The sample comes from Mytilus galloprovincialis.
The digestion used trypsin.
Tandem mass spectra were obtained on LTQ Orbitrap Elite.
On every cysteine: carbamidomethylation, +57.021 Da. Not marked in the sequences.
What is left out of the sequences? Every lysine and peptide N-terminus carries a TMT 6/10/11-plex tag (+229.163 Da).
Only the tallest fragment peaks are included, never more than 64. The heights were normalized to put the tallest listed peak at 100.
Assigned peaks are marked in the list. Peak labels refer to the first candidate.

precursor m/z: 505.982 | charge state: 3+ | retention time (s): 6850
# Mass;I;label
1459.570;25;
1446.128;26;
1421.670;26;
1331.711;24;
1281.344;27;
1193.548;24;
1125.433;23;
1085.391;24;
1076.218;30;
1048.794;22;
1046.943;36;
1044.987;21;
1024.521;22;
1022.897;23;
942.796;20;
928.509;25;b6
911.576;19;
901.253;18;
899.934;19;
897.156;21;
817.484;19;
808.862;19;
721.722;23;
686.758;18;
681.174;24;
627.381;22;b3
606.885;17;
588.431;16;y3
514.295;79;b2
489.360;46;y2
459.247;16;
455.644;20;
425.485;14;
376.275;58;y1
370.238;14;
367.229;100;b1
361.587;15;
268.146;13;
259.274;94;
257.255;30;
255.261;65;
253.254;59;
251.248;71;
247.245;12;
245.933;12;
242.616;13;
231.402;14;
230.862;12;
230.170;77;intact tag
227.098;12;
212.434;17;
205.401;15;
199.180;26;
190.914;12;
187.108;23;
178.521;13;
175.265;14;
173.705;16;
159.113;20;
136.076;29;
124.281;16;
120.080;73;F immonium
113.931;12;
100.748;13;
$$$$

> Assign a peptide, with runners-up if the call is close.
HFLSVDVIK
Probability: 98%
Other possibilities: nothing close